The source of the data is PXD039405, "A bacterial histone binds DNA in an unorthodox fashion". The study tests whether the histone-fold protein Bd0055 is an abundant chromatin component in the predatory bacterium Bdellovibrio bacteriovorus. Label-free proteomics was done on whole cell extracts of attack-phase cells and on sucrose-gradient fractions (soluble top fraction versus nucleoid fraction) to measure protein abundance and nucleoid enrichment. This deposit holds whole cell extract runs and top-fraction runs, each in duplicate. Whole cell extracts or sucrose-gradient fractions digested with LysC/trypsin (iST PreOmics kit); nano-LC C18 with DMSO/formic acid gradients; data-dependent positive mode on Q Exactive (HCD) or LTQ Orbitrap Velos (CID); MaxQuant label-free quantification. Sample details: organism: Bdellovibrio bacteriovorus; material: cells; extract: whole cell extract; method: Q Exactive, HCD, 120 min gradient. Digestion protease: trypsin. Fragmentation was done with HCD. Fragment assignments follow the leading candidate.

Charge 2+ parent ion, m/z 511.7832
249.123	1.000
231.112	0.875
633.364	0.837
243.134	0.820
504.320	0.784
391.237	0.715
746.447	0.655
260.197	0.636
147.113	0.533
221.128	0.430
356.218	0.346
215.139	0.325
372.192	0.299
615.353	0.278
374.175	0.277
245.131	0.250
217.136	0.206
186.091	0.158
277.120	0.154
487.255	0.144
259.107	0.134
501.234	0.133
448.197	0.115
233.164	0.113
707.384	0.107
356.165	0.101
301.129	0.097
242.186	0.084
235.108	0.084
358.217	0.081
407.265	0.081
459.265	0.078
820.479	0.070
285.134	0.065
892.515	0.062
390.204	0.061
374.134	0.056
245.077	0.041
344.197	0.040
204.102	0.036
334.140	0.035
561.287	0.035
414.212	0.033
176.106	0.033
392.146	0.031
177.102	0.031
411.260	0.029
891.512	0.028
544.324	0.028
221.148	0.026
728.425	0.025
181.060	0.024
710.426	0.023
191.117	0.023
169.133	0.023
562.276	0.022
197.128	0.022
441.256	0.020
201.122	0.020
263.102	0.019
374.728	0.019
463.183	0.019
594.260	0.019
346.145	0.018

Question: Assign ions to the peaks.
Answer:
y1 +K: 147.113
y2 +L: 260.197
y3 +M: 391.237
y4 +I: 504.320
y5 +E: 633.364
y6 +L: 746.447
b2 +EF: 277.120
b3 +L: 390.204
y2-H2O: 242.186
y5-H2O: 615.353
b2-H2O: 259.107
b3-H2O: 372.192
b4-H2O: 501.234
a2: 249.123
internal LE-CO: 215.139
internal IM-CO: 217.136
internal LE: 243.134
internal IM: 245.131
internal EIM-H2O: 356.165
internal LEI: 356.218
internal IML: 358.217
internal EIM: 374.175
internal LEIM: 487.255

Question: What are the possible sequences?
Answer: {"EFLEIMLK": "99%"}
Probably mixed in: TFEDFAIYHFIK, charge 3, m/z 510.93; its peaks: y3 407.265, y4 544.324, y5 707.384, y7 891.512